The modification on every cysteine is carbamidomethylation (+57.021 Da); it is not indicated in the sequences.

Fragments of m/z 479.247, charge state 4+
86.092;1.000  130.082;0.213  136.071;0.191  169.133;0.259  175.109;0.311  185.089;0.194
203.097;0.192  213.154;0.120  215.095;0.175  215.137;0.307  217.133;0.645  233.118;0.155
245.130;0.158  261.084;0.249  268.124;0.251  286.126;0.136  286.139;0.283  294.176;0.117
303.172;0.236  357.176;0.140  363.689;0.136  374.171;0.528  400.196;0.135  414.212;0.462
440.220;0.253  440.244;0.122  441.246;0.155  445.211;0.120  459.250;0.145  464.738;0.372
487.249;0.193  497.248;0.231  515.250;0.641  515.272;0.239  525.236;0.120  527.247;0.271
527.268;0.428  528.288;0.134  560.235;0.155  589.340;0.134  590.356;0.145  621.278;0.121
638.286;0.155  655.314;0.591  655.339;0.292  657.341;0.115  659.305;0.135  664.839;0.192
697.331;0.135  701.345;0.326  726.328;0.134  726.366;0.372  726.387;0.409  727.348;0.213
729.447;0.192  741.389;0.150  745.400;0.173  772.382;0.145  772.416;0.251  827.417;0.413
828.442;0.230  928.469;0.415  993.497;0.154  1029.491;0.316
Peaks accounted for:
  303.172 y2
  440.244 y3
  527.268 y4
  655.339 y5
  726.366 y6
  363.689 y6++
  827.417 y7
  414.212 y7++
  928.469 y8
  464.738 y8++
  1029.491 y9
  515.250 y9++
  664.839 y12++
  245.130 b2
  374.171 b3
  487.249 b4
  701.345 b6
  772.382 b7
  217.133 a2
  286.139 int(VDA)
Sequence: IMEIVDAITTTAQSHQR
P(correct): 65%
Not ruled out: IMEVIDAITTTAQSHQR (confidence 35%)
Measured neutral mass: 1912.959 Da

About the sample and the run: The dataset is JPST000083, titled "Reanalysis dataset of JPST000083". This sample is of Homo sapiens origin. Sample conditions: strain: 414C2 induced pluripotent stem cell line; material: cells. Proteins were cut into peptides with trypsin. Mass spectrometer: TripleTOF 5600.